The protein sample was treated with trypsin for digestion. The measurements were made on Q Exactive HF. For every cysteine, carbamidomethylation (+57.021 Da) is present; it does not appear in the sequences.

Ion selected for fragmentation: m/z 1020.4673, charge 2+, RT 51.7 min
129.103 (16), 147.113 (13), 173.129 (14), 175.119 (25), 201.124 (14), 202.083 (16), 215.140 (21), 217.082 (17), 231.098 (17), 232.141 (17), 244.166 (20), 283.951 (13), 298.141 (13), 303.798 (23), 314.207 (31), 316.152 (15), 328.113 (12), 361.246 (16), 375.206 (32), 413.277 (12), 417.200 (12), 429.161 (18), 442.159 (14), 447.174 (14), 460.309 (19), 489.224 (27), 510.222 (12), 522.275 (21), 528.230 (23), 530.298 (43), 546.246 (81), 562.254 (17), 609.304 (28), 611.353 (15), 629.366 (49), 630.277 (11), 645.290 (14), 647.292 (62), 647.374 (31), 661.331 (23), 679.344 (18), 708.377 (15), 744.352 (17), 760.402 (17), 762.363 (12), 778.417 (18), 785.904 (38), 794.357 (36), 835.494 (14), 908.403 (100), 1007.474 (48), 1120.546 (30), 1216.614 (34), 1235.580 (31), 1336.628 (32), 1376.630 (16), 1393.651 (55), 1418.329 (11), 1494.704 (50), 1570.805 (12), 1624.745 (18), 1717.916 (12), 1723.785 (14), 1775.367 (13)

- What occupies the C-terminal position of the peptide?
  Arginine (R)

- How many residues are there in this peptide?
  It has 19 residues.

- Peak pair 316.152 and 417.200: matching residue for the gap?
  A gap of 101.048 fits threonine (T), residue mass 101.048.

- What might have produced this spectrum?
  VTDTETGTDLVNFTGPCGR - near certain

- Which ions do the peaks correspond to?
  908.403 y8, 546.246 b5, 647.292 b6, 1393.651 b13, 1494.704 b14, 1007.474 y9, 794.357 y7, 1336.628 y12, 1235.580 y11, 1120.546 y10, 489.224 y4, 175.119 y1, 528.230 b5-H2O, 217.082 internal TD, 232.141 y2, 231.098 internal TE, 1376.630 b13-NH3, 316.152 b3, 173.129 a2, 447.174 internal TDTE, 201.124 b2, 298.141 b3-H2O, 417.200 b4, 630.277 y6-NH3

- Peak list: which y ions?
  y1, y2, y4, y7, y8, y9, y10, y11 and y12.

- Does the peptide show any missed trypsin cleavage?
  No missed sites.

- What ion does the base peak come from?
  The m/z 908.403 peak is y8, meaning the last 8 residues (NFTGPCGR), charge 1+.

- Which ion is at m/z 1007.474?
  Assignment for m/z 1007.474: y9, i.e. the last 9 residues (VNFTGPCGR), charge 1+.